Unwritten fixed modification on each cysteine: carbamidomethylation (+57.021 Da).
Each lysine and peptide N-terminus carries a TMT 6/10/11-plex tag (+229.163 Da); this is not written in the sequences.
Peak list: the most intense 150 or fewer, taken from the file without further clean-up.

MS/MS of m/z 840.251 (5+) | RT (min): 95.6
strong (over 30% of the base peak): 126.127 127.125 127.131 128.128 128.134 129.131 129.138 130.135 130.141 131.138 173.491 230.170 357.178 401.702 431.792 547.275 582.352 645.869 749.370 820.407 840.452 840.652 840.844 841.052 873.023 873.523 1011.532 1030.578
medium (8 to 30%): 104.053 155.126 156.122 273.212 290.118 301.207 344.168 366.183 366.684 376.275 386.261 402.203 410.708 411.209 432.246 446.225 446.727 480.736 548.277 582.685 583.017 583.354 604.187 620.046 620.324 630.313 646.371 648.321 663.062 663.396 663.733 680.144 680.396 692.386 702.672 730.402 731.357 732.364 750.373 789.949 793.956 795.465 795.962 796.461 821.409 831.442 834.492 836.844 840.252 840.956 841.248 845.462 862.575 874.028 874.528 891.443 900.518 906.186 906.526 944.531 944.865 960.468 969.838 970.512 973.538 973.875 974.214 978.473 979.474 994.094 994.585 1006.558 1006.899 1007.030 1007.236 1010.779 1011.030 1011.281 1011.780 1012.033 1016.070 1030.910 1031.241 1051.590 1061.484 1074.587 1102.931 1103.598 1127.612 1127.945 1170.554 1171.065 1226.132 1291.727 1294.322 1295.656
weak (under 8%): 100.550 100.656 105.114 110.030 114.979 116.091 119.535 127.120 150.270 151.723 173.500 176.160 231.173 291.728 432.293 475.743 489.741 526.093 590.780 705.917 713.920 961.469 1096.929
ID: AMDTTAASMAVSDEKQDEIPKPSEDKEK
Posterior probability: 99%
Next best: none found
Mods: only the fixed ones | Formula: C165[13C]20H307N38[15N]5O61S2 | Theoretical neutral mass: 4196.2207 Da | Intensity explained: 64% | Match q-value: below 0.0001 | Residues the ladder does not order: M9-A10, E14-Q16, P20-K21, P22-D25, K26-E27
Annotation: 376.275 is y1, 862.575 is y3, 431.792 is y3²⁺, 645.869 is y7²⁺, 873.023 is y9²⁺, 582.352 is y9³⁺, 620.046 is y10³⁺, 994.094 is y11²⁺, 663.062 is y11³⁺, 1051.590 is y12²⁺, 906.186 is y15³⁺, 944.531 is y16³⁺, 973.538 is y17³⁺, 1006.558 is y18³⁺, 1102.931 is y21³⁺, 301.207 is b1, 432.246 is b2, 547.275 is b3, 648.321 is b4, 749.370 is b5, 820.407 is b6, 891.443 is b7, 978.473 is b8, 1170.554 is b18²⁺, 969.838 is b21³⁺, 630.313 is b4-H2O, 731.357 is b5-H2O, 960.468 is b8-H2O, 273.212 is a1, 620.324 is a4, 836.844 is p-NH3⁵⁺, 840.252 is p⁵⁺, 290.118 is ASM internal, 104.053 is imm(M), 230.170 is cleaved tag, 126.127 is reporter, 127.120 is reporter, 127.125 is reporter, 127.131 is reporter, 128.128 is reporter, 128.134 is reporter, 129.131 is reporter, 129.138 is reporter, 130.135 is reporter, 130.141 is reporter, 131.138 is reporter, 231.173 is cleaved tag isotope, 432.293 is y3²⁺ isotope, 548.277 is b3 isotope, 582.685 is y9³⁺ isotope, 583.017 is y9³⁺ 2nd isotope, 583.354 is y9³⁺ 3rd isotope, 646.371 is y7²⁺ isotope, 663.396 is y11³⁺ isotope, 663.733 is y11³⁺ 2nd isotope, 732.364 is b5-H2O isotope, 750.373 is b5 isotope, 821.409 is b6 isotope, 840.452 is p⁵⁺ isotope, 840.652 is p⁵⁺ 2nd isotope, 873.523 is y9²⁺ isotope, 874.028 is y9²⁺ 2nd isotope, 874.528 is y9²⁺ 3rd isotope, 906.526 is y15³⁺ isotope, 944.865 is y16³⁺ isotope, 961.469 is b8-H2O isotope, 973.875 is y17³⁺ isotope, 974.214 is y17³⁺ 2nd isotope, 979.474 is b8 isotope, 1006.899 is y18³⁺ isotope, 1007.236 is y18³⁺ 2nd isotope, 1171.065 is b18²⁺ isotope

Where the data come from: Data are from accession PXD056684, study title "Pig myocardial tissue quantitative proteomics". The sample was prepared from Sus scrofa domesticus. Conditions of this sample: strain: Large White; material: myocardial tissue. The digest was prepared with trypsin. Spectra were acquired by HCD fragmentation; the instrument was Orbitrap Fusion.